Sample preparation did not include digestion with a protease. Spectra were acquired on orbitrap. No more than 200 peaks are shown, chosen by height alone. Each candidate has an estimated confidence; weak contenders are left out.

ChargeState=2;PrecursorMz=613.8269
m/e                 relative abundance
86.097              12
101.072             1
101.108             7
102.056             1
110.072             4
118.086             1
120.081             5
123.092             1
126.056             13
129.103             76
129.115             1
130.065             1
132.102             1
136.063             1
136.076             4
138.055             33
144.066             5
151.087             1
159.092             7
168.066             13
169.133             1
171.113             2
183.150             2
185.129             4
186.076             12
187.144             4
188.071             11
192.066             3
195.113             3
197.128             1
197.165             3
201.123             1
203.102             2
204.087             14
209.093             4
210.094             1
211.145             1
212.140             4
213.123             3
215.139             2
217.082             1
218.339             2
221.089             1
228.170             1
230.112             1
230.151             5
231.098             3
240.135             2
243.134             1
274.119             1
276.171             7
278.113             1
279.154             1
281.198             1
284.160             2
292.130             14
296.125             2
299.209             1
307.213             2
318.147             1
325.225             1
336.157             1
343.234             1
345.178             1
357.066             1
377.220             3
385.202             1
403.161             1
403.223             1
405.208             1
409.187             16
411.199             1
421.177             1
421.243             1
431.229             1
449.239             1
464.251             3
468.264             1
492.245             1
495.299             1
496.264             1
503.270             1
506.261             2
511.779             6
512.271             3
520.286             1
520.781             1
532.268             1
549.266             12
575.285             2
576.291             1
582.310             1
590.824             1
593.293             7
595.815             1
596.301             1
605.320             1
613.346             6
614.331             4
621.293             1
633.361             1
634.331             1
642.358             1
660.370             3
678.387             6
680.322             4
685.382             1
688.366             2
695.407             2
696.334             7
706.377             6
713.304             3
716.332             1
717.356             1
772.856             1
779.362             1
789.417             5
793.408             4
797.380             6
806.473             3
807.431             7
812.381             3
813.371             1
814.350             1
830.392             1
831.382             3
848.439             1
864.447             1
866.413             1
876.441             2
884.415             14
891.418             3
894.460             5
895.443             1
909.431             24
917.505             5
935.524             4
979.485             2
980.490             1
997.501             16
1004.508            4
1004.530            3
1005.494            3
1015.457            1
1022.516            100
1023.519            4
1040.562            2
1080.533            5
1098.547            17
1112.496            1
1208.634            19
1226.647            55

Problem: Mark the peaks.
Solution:
86.10 L/I immonium
101.11 a_1
102.06 E immonium
120.08 F immonium
159.09 W immonium
212.14 b_2-H2O
213.12 b_2-NH3
230.15 b_2
274.12 y_2-H2O
292.13 y_2
318.15 internal STF-H2O
325.23 b_3-H2O
336.16 internal STF
343.23 b_3
345.18 internal KES
377.22 internal TFK
403.16 y_3-H2O
421.18 y_3
449.24 internal LSTF
464.25 internal STFK
468.26 b_8++
492.25 internal FKES
503.27 b_9-NH3++
506.26 internal TFKE
511.78 b_9++
549.27 y_4
660.37 b_6-H2O
678.39 b_6
696.33 y_5
797.38 y_6
806.47 b_7
866.41 y_7-H2O
884.42 y_7
917.51 b_8-H2O
935.52 b_8
979.49 y_8-H2O
980.49 y_8-H2O iso1
997.50 y_8
1004.53 b_9-H2O
1080.53 y_9-H2O
1098.55 y_9
1226.65 parent

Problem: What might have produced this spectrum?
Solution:
* KTLSTFKESW, probability 0.99

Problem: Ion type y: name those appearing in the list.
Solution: y2, y3, y4, y5, y6, y7, y8 and y9.

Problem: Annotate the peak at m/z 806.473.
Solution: For m/z 806.473, the assignment is b_7: the first 7 residues (KTLSTFK), charge 1+.